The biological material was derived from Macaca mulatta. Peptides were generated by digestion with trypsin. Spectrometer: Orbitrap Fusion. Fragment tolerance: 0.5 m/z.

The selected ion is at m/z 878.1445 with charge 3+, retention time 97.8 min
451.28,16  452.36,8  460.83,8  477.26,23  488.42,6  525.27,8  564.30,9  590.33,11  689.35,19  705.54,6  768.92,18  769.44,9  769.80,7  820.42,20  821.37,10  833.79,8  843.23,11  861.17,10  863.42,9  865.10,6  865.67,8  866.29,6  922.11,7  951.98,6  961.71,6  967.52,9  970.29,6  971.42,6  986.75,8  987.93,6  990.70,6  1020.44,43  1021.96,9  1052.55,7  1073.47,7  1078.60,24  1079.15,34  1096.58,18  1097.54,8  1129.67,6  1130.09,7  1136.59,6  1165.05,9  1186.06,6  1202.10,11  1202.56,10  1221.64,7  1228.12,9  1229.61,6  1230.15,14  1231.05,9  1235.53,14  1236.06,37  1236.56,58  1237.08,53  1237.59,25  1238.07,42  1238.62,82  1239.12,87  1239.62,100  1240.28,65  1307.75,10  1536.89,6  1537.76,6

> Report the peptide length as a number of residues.
18 residues in total.

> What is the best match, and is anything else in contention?
(tmtpro)-GDIVMFEGATEEEK(tmtpro)LLSR
Assignment confidence: near certain, 99%

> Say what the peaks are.
y16(2+) or b7-18 1078.60
b2 477.26
b5 820.42
b4 689.35
y11(2+) 768.92
b7 1096.58
b17(2+) 1230.15
b3 590.33
b5 isotope 821.37
y8 1307.75
b6 967.52
y15(2+) 1021.96
y12(2+) 833.79
y6(2+) 525.27
b7 isotope 1097.54
y5(2+) 460.83
b15(2+) 1130.09
b16(2+) 1186.06
y11 isotope 1537.76
y11 1536.89
y4 488.42

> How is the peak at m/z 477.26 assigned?
The ion observed at m/z 477.26 is b2. It represents the first 2 residues (GD), charge 1+.